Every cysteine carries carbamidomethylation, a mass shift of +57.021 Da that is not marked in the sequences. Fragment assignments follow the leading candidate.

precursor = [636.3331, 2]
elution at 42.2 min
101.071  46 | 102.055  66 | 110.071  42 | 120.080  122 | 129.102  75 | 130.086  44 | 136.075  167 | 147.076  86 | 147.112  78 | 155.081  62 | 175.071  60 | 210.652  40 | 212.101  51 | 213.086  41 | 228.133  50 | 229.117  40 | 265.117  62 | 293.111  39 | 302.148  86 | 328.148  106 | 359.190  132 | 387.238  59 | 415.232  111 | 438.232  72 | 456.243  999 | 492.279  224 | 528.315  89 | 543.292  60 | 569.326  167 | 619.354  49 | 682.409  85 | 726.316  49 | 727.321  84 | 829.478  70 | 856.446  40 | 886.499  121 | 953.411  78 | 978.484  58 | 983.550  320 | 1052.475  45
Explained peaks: y1+ (147.112), y3+ (359.190), y4+ (456.243), y5+ (569.326), y6+ (682.409), y7+ (829.478), y8+ (886.499), y9+ (983.550), y9++ (492.279), b2+ (175.071), y1-H2O+ (129.102), y1-NH3+ (130.086), y4-H2O+ (438.232), a2+ (147.076), internal PG (155.081), internal NP (212.101), internal PD (213.086), internal PGF (302.148), internal PGFI (415.232), internal PGFIL (528.315), Imm-F (120.080)
Top candidate: SSNPGFILPPDK
Match probability: 99%
Mods: none
Chemical formula: C58H90N14O18
Precursor error: -3.2 ppm
Intensity explained: 72%
Bond coverage: 9 of 11
Protein: Carboxypeptidase B-like (LOC116306475, A0A6P8IYZ4)
Protein positions: 379-390

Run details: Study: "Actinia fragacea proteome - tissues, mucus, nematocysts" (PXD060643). The biological material was derived from Actinia fragacea. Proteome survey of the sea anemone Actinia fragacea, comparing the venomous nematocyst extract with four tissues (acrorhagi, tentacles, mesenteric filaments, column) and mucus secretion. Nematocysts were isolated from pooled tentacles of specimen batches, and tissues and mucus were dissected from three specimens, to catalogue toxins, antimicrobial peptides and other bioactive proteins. Sample details: extract: SDT buffer protein extract, trypsin digest. The proteins were cleaved with trypsin. How were the spectra acquired? On Q Exactive HF, using HCD.